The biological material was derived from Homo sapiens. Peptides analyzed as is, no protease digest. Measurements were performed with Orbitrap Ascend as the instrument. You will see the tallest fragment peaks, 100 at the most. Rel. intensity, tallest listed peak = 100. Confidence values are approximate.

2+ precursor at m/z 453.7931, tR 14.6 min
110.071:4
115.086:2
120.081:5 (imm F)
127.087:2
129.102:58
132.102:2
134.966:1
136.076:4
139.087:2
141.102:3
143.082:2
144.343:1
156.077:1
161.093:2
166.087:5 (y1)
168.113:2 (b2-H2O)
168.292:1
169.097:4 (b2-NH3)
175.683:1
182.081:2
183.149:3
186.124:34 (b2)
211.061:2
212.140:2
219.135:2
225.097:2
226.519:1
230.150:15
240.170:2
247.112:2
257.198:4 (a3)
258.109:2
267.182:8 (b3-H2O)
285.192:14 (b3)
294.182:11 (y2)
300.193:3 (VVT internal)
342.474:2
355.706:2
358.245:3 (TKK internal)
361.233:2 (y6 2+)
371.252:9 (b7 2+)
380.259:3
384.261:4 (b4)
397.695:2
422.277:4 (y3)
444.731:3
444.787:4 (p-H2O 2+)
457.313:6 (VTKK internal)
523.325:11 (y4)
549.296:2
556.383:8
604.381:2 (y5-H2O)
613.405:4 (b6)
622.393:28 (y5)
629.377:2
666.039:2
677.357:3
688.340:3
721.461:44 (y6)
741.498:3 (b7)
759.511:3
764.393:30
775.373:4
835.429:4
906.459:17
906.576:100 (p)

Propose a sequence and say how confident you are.
GKVVTKKF (99%)
Apparently also in the isolation window: AASQRSSSL/2 at m/z 453.74, with y1 132.102, b2 143.082, y2 219.135, y5 549.296, y6 677.357, b7 688.340, y7 764.393, b8 775.373, y8 835.429